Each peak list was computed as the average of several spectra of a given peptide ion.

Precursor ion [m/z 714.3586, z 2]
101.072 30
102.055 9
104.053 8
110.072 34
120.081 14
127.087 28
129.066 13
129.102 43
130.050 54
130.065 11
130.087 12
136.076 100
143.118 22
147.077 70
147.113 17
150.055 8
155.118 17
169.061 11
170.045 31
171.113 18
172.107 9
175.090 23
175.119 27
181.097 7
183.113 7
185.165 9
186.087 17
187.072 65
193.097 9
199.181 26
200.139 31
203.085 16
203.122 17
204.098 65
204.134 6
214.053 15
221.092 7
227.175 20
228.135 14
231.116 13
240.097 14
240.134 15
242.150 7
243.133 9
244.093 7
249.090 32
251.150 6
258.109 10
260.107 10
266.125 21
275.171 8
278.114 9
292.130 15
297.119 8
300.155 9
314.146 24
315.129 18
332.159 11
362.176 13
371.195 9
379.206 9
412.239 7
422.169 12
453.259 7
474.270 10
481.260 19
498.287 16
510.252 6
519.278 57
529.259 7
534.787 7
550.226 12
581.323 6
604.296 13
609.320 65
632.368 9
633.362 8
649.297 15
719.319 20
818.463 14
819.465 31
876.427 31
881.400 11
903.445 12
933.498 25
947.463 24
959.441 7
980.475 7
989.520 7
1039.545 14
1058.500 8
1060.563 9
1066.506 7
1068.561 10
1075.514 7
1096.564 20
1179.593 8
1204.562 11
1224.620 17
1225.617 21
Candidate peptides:
  VMIHQPLGGYQGQ, probability 0.99
Modifications: none
Elemental formula: C63H98N18O18S
Protein: ATP-dependent Clp protease proteolytic subunit (clpP, P0A6G7)
Order not shown by the fragments: V1-M2, I3-H4, P6-L7
Fragment matches:
ion	m/z
y1	147.077
y2	204.098
y3	332.159
y9	947.463
b2	231.116
b4	481.260
b5	609.320
b7	819.465
b9	933.498
b10	1096.564
b11	1224.620
y1-H2O	129.066
y1-NH3	130.050
y2-H2O	186.087
y2-NH3	187.072
y3-H2O	314.146
y3-NH3	315.129
b11-NH3 2+	604.296
a2	203.122
a4	453.259
a5	581.323
a10	1068.561
internal LGG	228.135
internal GGY	278.114
internal IHQ	379.206
internal MIHQ	510.252
Q immonium	101.072
M immonium	104.053
H immonium	110.072
Y immonium	136.076
b11 M+1	1225.617

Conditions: Origin (species): Escherichia coli. The data were collected using HCD fragmentation.